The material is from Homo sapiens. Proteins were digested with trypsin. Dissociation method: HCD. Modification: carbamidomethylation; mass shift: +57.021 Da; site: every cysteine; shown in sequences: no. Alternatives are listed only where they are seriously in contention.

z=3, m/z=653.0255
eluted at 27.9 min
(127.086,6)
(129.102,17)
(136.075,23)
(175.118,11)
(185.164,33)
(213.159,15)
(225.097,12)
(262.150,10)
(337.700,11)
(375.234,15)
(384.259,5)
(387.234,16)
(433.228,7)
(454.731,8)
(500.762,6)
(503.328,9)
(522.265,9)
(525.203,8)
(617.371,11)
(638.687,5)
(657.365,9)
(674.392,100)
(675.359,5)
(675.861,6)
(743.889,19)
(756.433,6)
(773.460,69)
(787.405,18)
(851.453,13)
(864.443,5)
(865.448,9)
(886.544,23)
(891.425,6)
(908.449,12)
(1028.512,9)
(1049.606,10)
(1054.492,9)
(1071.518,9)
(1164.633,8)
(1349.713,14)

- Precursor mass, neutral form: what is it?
  Using (m/z − 1.00728) × 3, the mass is 1956.055 Da.

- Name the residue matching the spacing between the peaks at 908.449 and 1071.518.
  Subtraction gives 163.069, which matches the residue mass of tyrosine (Y) (163.063).

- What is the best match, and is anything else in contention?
  [Carbamyl]-VLKSHGQDYLVGNKLSR
Estimated confidence: 99%

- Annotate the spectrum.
  136.075 = immonium Y; 175.118 = y1; 185.164 = int(LV-CO); 213.159 = int(LV); 225.097 = int(SH); 262.150 = y2; 337.700 = y6²⁺; 375.234 = y3; 384.259 = b3; 387.234 = y7²⁺; 454.731 = b8²⁺; 503.328 = y4; 617.371 = y5; 657.365 = y6-NH3; 674.392 = y6; 675.359 = y12²⁺; 675.861 = y12²⁺ 13C; 743.889 = y13²⁺; 756.433 = y7-NH3; 773.460 = y7; 787.405 = y14²⁺; 851.453 = y15²⁺; 886.544 = y8; 891.425 = b8-NH3; 908.449 = b8; 1049.606 = y9; 1054.492 = b9-NH3; 1071.518 = b9; 1164.633 = y10; 1349.713 = y12

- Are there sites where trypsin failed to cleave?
  Yes, 2: after K3 and K14.

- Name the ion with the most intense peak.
  The peak at m/z 674.392 belongs to y6, i.e. the last 6 residues (GNKLSR), charge 1+.

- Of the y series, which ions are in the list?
  y1, y2, y3, y4, y5, y6, y7, y8, y9, y10, y12, y13, y14 and y15.